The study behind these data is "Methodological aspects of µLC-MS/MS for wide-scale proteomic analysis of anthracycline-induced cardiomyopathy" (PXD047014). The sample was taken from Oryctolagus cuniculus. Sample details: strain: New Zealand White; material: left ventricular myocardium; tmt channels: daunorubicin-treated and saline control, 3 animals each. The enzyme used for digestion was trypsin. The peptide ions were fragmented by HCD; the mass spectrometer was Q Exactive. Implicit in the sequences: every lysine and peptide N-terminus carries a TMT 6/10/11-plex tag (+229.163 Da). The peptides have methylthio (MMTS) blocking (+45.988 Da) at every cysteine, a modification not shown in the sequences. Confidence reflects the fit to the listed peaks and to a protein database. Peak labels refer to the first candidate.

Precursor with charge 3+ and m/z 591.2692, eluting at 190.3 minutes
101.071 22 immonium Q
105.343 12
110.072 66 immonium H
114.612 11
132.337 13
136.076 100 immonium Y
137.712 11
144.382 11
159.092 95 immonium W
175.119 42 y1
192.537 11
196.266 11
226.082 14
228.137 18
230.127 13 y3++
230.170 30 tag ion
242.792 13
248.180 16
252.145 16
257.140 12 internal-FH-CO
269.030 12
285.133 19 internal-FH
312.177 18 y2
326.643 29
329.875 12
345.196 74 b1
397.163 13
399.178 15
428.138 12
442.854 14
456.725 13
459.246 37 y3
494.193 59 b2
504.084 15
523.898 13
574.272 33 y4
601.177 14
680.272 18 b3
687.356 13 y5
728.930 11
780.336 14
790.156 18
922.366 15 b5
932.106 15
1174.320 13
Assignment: N[Deamidated]CWQNYLDFHR
ID confidence: 0.99
Also possible: none
Theoretical neutral mass: 1770.7809 Da
Bond coverage: 9 of 10
Species: Oryctolagus cuniculus